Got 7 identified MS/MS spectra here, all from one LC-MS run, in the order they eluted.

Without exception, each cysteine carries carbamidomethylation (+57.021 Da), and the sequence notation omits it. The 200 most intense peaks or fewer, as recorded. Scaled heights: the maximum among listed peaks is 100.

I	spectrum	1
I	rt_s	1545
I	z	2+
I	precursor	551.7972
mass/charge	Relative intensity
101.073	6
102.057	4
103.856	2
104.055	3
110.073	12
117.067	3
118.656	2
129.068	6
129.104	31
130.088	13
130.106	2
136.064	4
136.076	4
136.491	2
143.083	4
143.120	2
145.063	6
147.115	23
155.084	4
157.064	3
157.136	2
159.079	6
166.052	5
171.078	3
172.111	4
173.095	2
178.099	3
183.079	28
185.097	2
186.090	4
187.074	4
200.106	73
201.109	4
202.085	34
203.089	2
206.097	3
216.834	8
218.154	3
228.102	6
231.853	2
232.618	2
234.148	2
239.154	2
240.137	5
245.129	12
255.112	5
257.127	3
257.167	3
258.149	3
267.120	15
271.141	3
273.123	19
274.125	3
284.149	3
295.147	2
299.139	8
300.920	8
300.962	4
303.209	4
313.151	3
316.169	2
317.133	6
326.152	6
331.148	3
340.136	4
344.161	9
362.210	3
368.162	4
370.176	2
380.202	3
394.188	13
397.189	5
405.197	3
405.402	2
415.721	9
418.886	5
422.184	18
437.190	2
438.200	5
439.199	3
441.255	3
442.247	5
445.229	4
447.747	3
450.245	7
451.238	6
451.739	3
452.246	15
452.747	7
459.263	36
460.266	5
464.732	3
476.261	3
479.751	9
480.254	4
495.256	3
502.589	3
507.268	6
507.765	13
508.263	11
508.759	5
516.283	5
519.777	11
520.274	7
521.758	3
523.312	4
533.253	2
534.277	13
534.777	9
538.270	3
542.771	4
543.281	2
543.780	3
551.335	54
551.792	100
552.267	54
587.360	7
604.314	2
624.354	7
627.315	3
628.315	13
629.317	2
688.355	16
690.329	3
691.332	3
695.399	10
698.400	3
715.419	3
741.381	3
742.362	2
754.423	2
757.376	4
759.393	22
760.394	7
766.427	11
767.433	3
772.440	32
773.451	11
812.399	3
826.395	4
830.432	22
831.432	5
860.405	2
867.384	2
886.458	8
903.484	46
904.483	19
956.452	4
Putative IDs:
- AQMGQKPSQK (0.99)
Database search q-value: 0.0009
Fragment annotation: 101.073: imm Q | 104.055: imm M | 129.104: y1-H2O | 130.088: y1-NH3 | 130.106: y1-H2O 13C | 147.115: y1 | 172.111: a2 | 183.079: b2-NH3 | 200.106: b2 | 201.109: b2 13C | 258.149: y2-NH3 | 317.133: internal QMG | 331.148: b3 | 362.210: y3 | 441.255: y4-H2O | 445.229: internal MGQK | 452.246: y8++ | 452.747: y8++ 13C | 459.263: y4 | 460.266: y4 13C | 507.268: y9-H2O++ | 507.765: y9-NH3++ | 508.263: y9-NH3++ 13C | 543.281: prec-NH3++ | 543.780: prec-NH3++ 13C | 551.792: prec++ | 587.360: y5 | 715.419: y6 | 741.381: b7 | 772.440: y7 | 773.451: y7 13C | 886.458: y8-NH3 | 903.484: y8 | 904.483: y8 13C

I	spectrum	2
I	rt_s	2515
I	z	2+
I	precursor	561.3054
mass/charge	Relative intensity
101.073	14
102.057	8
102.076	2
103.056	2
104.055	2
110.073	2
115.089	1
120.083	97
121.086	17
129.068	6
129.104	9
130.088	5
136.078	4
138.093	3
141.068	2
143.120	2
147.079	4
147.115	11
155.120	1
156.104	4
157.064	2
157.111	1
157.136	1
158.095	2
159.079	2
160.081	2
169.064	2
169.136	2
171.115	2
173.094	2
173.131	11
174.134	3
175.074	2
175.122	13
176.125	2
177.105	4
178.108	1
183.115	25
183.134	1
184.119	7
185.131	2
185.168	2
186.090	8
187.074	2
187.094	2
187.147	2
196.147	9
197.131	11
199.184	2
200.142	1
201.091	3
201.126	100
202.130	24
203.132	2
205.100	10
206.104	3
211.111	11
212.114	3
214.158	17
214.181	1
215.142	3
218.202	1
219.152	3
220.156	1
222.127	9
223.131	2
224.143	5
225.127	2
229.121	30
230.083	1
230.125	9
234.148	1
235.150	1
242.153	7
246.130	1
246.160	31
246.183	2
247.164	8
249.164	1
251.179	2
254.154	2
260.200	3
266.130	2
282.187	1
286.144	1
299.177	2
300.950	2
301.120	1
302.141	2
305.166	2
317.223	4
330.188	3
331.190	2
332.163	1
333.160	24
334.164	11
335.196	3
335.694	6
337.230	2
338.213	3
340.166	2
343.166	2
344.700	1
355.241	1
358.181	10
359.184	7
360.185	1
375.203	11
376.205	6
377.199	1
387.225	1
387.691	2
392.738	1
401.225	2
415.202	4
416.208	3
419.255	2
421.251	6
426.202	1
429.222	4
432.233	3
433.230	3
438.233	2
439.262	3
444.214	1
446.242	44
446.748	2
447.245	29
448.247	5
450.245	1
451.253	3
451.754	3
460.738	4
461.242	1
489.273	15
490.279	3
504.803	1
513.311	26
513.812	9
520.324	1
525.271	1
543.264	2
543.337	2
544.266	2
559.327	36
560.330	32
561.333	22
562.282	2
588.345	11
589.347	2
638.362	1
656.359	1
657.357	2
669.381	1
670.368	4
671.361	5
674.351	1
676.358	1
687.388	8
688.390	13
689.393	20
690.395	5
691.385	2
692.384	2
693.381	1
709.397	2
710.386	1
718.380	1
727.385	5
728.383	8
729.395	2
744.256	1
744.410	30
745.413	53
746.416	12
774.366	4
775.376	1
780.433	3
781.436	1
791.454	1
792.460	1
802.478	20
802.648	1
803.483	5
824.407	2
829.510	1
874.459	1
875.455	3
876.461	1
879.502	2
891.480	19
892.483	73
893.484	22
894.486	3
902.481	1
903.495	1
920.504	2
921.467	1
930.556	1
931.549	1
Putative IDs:
- EVFGQIAEAR isolated at M+2 (0.99)
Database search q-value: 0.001
Fragment annotation: 101.073: imm Q | 102.057: a1 | 102.076: imm Q 13C | 120.083: imm F | 121.086: imm F 13C | 157.111: y1-H2O | 157.136: internal IA-CO | 158.095: y1-NH3 | 173.094: internal AE-CO | 175.122: y1 | 176.125: y1 13C | 177.105: internal FG-CO | 178.108: internal FG-CO 13C | 185.131: internal IA | 186.090: internal GQ | 187.094: internal GQ 13C | 201.091: internal AE | 201.126: a2 | 202.130: a2 13C | 203.132: a2 13C2 | 205.100: internal FG | 206.104: internal FG 13C | 211.111: b2-H2O | 212.114: b2-H2O 13C | 214.158: internal QI-CO | 229.121: b2 | 230.125: b2 13C | 242.153: internal QI | 246.160: y2 | 247.164: y2 13C | 299.177: internal GQI | 333.160: internal FGQ | 334.164: internal FGQ 13C | 335.196: y6-H2O++ | 335.694: y6-H2O++ 13C | 358.181: b3-H2O | 375.203: y3 | 376.205: y3 13C | 415.202: b4-H2O | 432.233: internal VFGQ | 446.242: y4 | 447.245: y4 13C | 448.247: y4 13C2 | 543.264: b5-H2O | 544.266: b5-H2O 13C | 559.327: y5 | 560.330: y5 13C | 561.333: y5 13C2 | 669.381: y6-H2O | 687.388: y6 | 688.390: y6 13C | 689.393: y6 13C2 | 690.395: y6 13C3 | 727.385: b7-H2O | 728.383: b7-H2O 13C | 744.410: y7 | 745.413: y7 13C | 746.416: y7 13C2 | 891.480: y8 | 892.483: y8 13C | 893.484: y8 13C2 | 894.486: y8 13C3

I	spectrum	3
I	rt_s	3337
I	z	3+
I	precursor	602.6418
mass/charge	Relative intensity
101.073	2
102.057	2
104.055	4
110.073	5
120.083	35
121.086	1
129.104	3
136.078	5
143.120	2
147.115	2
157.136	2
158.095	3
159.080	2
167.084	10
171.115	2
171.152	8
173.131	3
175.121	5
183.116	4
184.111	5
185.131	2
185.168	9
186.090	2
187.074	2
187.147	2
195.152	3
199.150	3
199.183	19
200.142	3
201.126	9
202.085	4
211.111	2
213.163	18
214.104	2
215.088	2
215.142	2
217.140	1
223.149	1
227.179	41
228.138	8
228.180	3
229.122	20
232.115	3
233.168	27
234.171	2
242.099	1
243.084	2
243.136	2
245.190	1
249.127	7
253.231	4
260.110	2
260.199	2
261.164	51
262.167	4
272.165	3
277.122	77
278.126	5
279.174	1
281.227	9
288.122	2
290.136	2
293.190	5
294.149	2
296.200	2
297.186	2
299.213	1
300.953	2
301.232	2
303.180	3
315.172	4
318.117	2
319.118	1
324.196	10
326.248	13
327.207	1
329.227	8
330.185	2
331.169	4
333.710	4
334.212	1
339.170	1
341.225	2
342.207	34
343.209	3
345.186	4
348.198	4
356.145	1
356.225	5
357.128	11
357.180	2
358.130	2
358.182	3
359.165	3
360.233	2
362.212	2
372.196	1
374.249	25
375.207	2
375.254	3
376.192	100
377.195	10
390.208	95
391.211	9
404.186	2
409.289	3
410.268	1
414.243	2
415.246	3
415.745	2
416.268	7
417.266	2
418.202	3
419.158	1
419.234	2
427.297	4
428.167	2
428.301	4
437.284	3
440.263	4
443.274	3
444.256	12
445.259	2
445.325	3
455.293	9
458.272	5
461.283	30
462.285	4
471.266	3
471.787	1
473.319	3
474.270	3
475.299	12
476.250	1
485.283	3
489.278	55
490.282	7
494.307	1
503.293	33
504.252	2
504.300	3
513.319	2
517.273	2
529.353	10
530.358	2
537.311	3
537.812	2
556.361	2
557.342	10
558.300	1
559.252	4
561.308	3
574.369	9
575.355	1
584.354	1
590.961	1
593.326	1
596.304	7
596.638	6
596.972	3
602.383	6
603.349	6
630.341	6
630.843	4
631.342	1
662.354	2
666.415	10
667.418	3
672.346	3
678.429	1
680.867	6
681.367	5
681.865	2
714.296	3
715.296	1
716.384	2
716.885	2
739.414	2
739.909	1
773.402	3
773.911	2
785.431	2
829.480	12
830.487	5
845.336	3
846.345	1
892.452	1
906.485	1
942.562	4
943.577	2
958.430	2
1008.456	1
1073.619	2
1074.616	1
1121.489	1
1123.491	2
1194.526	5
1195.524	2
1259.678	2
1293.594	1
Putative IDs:
- QMNATGEMIYHILQR isolated at M+1 (0.90)
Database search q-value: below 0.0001
Fragment annotation: 101.073: a1 | 102.057: imm E | 104.055: imm M | 110.073: imm H | 136.078: imm Y | 158.095: y1-NH3 | 175.121: y1 | 232.115: a2 | 242.099: b2-H2O | 243.084: b2-NH3 | 260.110: b2 | 303.180: y2 | 333.710: y5++ | 334.212: y5++ 13C | 356.145: b3-H2O | 357.128: b3-NH3 | 358.130: b3-NH3 13C | 415.246: y6++ | 415.745: y6++ 13C | 416.268: y3 | 428.167: b4-NH3 | 471.787: y7++ | 529.353: y4 | 530.358: y4 13C | 537.311: y8++ | 537.812: y8++ 13C | 596.304: prec-H2O+++ | 596.638: prec-H2O+++ 13C | 596.972: prec-H2O+++ 13C2 | 630.341: y10++ | 630.843: y10++ 13C | 631.342: y10++ 13C2 | 666.415: y5 | 667.418: y5 13C | 672.346: y11-NH3++ | 680.867: y11++ | 681.367: y11++ 13C | 681.865: y11++ 13C2 | 714.296: b7-H2O | 715.296: b7-H2O 13C | 716.384: y12++ | 716.885: y12++ 13C | 773.402: y13++ | 829.480: y6 | 830.487: y6 13C | 845.336: b8-H2O | 846.345: b8-H2O 13C | 942.562: y7 | 958.430: b9-H2O | 1121.489: b10-H2O | 1259.678: y10

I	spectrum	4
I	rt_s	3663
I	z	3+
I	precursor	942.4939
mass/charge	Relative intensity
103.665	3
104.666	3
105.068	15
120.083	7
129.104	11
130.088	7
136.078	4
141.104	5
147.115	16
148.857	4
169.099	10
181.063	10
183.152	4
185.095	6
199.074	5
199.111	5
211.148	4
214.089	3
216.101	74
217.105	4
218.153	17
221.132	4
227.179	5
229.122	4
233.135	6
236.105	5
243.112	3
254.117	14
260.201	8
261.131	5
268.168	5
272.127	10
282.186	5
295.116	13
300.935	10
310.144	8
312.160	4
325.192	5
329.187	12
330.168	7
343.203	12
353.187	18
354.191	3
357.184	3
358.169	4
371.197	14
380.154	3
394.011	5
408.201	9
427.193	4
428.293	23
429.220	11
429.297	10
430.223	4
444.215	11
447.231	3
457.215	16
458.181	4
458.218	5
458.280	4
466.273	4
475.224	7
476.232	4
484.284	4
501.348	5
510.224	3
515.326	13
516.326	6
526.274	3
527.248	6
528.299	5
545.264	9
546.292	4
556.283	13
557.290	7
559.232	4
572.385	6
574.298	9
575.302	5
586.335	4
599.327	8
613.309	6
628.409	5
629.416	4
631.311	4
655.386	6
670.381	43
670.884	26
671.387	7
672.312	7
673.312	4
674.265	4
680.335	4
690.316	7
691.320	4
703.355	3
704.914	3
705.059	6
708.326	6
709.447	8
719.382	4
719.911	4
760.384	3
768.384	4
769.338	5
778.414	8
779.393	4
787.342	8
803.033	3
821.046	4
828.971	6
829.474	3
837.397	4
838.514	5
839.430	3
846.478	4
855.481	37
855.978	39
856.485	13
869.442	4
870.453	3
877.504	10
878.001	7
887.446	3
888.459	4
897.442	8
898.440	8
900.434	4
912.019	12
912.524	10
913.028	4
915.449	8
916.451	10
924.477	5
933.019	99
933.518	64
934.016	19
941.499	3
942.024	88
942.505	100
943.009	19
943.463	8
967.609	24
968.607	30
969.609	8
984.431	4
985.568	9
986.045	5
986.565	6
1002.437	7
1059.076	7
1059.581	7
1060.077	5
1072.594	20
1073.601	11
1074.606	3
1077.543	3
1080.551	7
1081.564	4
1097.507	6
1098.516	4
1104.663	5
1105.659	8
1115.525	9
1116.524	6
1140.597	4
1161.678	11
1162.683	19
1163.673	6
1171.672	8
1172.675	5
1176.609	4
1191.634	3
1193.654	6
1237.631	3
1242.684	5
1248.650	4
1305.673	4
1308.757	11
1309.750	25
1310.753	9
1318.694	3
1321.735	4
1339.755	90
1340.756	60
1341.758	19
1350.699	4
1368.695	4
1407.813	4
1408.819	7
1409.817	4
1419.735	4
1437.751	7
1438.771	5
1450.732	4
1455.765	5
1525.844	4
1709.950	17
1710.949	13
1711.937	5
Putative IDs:
- SQLDTYFM[Oxidation]LPSSVPAVSFEHAGAILK isolated at M+1 (0.99)
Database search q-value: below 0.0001
Fragment annotation: 120.083: imm F | 129.104: y1-H2O | 130.088: y1-NH3 | 136.078: imm Y | 147.115: y1 | 199.074: b2-NH3 | 216.101: b2 | 217.105: b2 13C | 254.117: internal PSS-H2O | 260.201: y2 | 268.168: internal VPA | 272.127: internal PSS | 312.160: b3-NH3 | 329.187: b3 | 357.184: internal QLD | 371.197: internal PSSV | 380.154: internal DTY | 408.201: internal FM[Oxidation]L | 427.193: b4-NH3 | 444.215: b4 | 458.181: internal YFM[Oxidation] | 501.348: y5 | 545.264: b5 | 559.232: internal TYFM[Oxidation] | 572.385: y6 | 586.335: y11++ | 670.381: y13++ | 670.884: y13++ 13C | 671.387: y13++ 13C2 | 680.335: a6 | 690.316: b6-H2O | 691.320: b6-H2O 13C | 708.326: b6 | 709.447: y7 | 719.911: y14++ | 837.397: b7-H2O | 846.478: y17-H2O++ | 855.481: y17++ | 855.978: y17++ 13C | 856.485: y17++ 13C2 | 912.019: y18++ | 912.524: y18++ 13C | 913.028: y18++ 13C2 | 984.431: b8-H2O | 985.568: y9 | 986.565: y9 13C | 1002.437: b8 | 1059.076: y20++ | 1059.581: y20++ 13C | 1060.077: y20++ 13C2 | 1072.594: y10 | 1073.601: y10 13C | 1074.606: y10 13C2 | 1097.507: b9-H2O | 1098.516: b9-H2O 13C | 1115.525: b9 | 1116.524: b9 13C | 1140.597: y21++ | 1171.672: y11 | 1172.675: y11 13C | 1248.650: y23++ | 1321.735: y13-H2O | 1339.755: y13 | 1340.756: y13 13C | 1341.758: y13 13C2 | 1709.950: y17 | 1710.949: y17 13C

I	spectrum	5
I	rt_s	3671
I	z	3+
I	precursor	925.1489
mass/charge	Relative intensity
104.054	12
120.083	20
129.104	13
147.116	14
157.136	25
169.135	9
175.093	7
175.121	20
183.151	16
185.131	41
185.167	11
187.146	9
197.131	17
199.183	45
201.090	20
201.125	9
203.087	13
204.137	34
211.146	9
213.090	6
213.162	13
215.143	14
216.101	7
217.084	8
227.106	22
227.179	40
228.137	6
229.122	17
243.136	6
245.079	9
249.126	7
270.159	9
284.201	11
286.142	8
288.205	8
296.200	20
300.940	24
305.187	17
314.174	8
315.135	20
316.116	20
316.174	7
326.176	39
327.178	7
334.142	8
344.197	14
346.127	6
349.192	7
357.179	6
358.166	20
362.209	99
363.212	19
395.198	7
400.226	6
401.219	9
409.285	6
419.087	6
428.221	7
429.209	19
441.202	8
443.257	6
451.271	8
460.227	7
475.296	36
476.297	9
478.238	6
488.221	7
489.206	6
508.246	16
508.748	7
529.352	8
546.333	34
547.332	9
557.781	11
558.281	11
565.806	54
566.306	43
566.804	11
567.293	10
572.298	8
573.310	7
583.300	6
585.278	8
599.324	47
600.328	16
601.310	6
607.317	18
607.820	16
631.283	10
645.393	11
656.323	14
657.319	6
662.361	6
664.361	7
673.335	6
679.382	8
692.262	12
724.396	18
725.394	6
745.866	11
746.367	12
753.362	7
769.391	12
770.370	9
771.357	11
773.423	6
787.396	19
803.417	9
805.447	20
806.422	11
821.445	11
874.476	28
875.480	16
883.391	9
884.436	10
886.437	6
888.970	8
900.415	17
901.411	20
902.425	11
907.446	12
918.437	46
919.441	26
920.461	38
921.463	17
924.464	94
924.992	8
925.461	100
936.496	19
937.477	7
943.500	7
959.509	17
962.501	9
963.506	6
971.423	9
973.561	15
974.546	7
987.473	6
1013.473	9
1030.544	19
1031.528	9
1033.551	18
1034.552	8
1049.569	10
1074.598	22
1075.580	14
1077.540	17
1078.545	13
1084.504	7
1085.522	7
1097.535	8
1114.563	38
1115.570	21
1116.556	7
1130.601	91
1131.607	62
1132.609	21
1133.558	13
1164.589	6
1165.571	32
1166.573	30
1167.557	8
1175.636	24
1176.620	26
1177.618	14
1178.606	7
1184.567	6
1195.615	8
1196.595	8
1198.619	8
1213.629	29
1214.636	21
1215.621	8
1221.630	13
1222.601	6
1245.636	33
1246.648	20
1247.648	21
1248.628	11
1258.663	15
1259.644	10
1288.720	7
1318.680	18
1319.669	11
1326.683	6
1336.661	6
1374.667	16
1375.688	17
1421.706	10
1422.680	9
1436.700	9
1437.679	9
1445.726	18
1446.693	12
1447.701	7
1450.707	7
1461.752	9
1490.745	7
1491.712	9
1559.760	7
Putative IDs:
- LISEETNMPVVIAEDPLDCVAIGTGK isolated at M+2 (0.99)
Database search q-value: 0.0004
Fragment annotation: 104.054: imm M | 129.104: y1-H2O | 147.116: y1 | 157.136: internal IA-CO | 169.135: internal PV-CO | 183.151: internal PL-CO | 185.131: internal IA | 185.167: internal VI-CO | 197.131: internal PV | 199.183: a2 | 201.090: internal AE | 201.125: internal IS | 204.137: y2 | 211.146: internal PL | 213.090: internal DP | 213.162: internal VI | 216.101: internal TN | 217.084: internal SE | 227.179: b2 | 229.122: internal LD | 245.079: internal ED | 284.201: internal VIA | 296.200: b3-H2O | 305.187: y3 | 314.174: internal IAE | 316.116: internal AED | 326.176: internal DPL | 327.178: internal DPL 13C | 344.197: y4-H2O | 346.127: internal SEE | 362.209: y4 | 363.212: y4 13C | 409.285: internal PVVI | 441.202: internal DPLD | 443.257: b4 | 475.296: y5 | 476.297: y5 13C | 488.221: internal LDCV | 546.333: y6 | 547.332: y6 13C | 565.806: y11++ | 566.306: y11++ 13C | 566.804: y11++ 13C2 | 572.298: b5 | 585.278: internal PLDCV | 769.391: b7-H2O | 770.370: b7-NH3 | 787.396: b7 | 901.411: b8-NH3 | 918.437: b8 | 919.441: b8 13C | 920.461: y9 | 921.463: y9 13C | 1033.551: y10 | 1034.552: y10 13C | 1097.535: b10-NH3 | 1114.563: b10 | 1115.570: b10 13C | 1130.601: y11 | 1131.607: y11 13C | 1132.609: y11 13C2 | 1195.615: b11-H2O | 1196.595: b11-NH3 | 1213.629: b11 | 1214.636: b11 13C | 1245.636: y12 | 1246.648: y12 13C | 1247.648: y12 13C2 | 1374.667: y13 | 1445.726: y14

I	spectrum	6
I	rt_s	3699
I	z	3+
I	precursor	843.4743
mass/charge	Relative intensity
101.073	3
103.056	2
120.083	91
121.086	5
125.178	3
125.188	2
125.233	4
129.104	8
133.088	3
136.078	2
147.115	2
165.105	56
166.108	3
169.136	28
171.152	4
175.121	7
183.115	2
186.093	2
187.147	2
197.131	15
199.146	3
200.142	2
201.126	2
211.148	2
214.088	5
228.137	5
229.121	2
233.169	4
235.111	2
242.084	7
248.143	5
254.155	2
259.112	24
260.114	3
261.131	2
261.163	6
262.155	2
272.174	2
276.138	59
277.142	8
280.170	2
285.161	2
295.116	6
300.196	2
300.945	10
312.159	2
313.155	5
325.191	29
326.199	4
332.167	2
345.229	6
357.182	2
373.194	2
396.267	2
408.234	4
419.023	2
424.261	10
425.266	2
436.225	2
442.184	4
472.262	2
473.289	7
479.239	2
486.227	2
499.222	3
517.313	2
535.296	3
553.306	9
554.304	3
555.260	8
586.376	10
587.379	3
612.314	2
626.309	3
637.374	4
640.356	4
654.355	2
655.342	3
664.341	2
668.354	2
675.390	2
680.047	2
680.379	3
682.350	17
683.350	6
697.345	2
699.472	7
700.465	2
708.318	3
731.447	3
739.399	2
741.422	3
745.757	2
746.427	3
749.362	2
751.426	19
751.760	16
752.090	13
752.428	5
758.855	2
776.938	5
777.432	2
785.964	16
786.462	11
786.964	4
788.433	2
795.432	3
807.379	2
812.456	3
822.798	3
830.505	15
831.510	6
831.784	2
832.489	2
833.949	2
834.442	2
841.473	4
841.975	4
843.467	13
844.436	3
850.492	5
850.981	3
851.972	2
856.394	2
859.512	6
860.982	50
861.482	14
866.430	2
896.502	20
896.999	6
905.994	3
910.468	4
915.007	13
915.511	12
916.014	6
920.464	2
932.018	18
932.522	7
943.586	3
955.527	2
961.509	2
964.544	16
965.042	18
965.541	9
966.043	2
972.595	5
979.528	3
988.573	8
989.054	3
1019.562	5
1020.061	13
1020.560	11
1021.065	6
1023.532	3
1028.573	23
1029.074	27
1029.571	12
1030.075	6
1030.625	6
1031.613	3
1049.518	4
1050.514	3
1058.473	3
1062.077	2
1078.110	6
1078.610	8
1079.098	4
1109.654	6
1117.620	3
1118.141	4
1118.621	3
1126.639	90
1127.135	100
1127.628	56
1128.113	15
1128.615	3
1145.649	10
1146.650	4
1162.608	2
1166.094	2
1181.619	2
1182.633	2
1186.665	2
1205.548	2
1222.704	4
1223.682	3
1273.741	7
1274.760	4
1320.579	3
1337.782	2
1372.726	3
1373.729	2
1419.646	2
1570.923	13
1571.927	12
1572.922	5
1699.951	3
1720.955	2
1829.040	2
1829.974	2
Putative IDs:
- FQPVQVEEPSIKDSIMILQGLR isolated at M+1 (0.99)
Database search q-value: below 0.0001
Fragment annotation: 101.073: imm Q | 120.083: imm F | 121.086: imm F 13C | 169.136: internal PV-CO | 175.121: y1 | 183.115: internal SI-H2O | 197.131: internal PV | 200.142: internal VQ-CO | 201.126: internal SI | 228.137: internal VQ | 229.121: internal VE | 248.143: a2 | 259.112: b2-NH3 | 260.114: b2-NH3 13C | 276.138: b2 | 277.142: b2 13C | 325.191: internal QPV | 332.167: internal SIM | 345.229: y3 | 357.182: internal QVE | 373.194: b3 | 424.261: internal PVQV | 425.266: internal PVQV 13C | 472.262: b4 | 473.289: y4 | 486.227: internal QVEE | 553.306: internal PVQVE | 554.304: internal PVQVE 13C | 586.376: y5 | 587.379: y5 13C | 637.374: y11++ | 682.350: internal PVQVEE | 683.350: internal PVQVEE 13C | 751.426: y20+++ | 751.760: y20+++ 13C | 752.090: y20+++ 13C2 | 752.428: y20+++ 13C3 | 785.964: y14++ | 786.462: y14++ 13C | 786.964: y14++ 13C2 | 830.505: y7 | 831.510: y7 13C | 841.473: y15-H2O++ | 841.975: y15-H2O++ 13C | 850.492: y15++ | 905.994: y16-H2O++ | 915.007: y16++ | 915.511: y16++ 13C | 916.014: y16++ 13C2 | 943.586: y8 | 955.527: y17-H2O++ | 964.544: y17++ | 965.042: y17++ 13C | 965.541: y17++ 13C2 | 966.043: y17++ 13C3 | 1019.562: y18-H2O++ | 1020.061: y18-NH3++ | 1020.560: y18-NH3++ 13C | 1021.065: y18-NH3++ 13C2 | 1028.573: y18++ | 1029.074: y18++ 13C | 1029.571: y18++ 13C2 | 1030.075: y18++ 13C3 | 1030.625: y9 | 1078.110: y19++ | 1078.610: y19++ 13C | 1117.620: y20-H2O++ | 1126.639: y20++ | 1127.135: y20++ 13C | 1127.628: y20++ 13C2 | 1145.649: y10 | 1146.650: y10 13C | 1273.741: y11 | 1570.923: y14 | 1571.927: y14 13C | 1572.922: y14 13C2 | 1699.951: y15

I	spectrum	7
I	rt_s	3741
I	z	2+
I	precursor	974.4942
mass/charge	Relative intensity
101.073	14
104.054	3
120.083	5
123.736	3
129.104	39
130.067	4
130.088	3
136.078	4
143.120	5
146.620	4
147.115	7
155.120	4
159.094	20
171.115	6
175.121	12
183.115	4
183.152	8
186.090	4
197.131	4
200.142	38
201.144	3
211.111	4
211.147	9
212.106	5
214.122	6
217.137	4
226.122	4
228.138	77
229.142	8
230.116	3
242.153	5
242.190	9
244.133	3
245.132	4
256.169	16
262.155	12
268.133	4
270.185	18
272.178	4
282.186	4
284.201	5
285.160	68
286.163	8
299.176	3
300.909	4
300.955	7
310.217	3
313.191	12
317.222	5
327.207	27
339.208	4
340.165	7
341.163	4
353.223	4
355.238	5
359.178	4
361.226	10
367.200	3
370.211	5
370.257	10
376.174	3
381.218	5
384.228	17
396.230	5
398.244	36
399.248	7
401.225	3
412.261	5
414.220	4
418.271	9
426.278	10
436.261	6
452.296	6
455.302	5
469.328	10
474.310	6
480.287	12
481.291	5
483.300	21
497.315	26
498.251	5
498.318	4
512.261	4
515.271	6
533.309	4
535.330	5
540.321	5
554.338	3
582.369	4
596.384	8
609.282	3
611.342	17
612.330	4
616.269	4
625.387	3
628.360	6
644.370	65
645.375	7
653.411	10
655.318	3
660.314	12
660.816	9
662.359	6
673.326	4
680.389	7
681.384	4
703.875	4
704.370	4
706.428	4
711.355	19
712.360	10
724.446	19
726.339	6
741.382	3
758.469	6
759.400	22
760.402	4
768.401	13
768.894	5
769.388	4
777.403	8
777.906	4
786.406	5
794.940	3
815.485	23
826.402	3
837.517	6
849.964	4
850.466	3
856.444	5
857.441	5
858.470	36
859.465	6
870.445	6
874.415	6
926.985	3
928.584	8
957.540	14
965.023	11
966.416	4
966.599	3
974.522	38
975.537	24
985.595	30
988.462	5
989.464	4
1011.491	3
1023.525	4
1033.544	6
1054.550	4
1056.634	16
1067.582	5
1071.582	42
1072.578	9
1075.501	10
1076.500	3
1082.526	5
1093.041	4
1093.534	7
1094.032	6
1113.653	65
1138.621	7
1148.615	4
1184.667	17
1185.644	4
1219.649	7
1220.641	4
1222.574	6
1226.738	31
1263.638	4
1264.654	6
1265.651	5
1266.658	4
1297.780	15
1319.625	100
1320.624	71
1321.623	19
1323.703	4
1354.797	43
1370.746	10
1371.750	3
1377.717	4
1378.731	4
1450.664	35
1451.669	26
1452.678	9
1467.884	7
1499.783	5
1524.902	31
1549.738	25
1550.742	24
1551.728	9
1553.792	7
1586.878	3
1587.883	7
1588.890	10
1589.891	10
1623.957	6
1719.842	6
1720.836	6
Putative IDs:
- NIGIVMPFSNYPYFER isolated at M+1 (0.99)
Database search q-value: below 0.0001
Fragment annotation: 104.054: imm M | 120.083: imm F | 136.078: imm Y | 175.121: y1 | 200.142: a2 | 201.144: a2 13C | 211.111: b2-NH3 | 228.138: b2 | 229.142: b2 13C | 268.133: b3-NH3 | 270.185: internal GIV | 284.201: internal IGI | 285.160: b3 | 286.163: b3 13C | 376.174: internal MPF | 381.218: b4-NH3 | 398.244: b4 | 399.248: b4 13C | 401.225: internal GIVM | 480.287: b5-NH3 | 481.291: b5-NH3 13C | 497.315: b5 | 498.318: b5 13C | 628.360: b6 | 660.314: y10++ | 660.816: y10++ 13C | 711.355: y5 | 712.360: y5 13C | 874.415: y6 | 988.462: y7 | 989.464: y7 13C | 1075.501: y8 | 1076.500: y8 13C | 1222.574: y9 | 1319.625: y10 | 1320.624: y10 13C | 1321.623: y10 13C2 | 1450.664: y11 | 1451.669: y11 13C | 1452.678: y11 13C2 | 1549.738: y12 | 1550.742: y12 13C | 1719.842: y14 | 1720.836: y14 13C

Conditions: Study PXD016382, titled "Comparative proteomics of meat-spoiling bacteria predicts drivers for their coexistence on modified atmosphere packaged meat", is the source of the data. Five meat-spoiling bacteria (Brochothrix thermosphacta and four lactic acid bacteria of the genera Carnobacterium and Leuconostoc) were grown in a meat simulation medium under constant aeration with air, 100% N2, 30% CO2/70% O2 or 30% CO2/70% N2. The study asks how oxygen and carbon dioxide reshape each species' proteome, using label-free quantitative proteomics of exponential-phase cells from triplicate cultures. Protease used: trypsin. MS2 spectra: HCD, acquired on Q Exactive HF-X.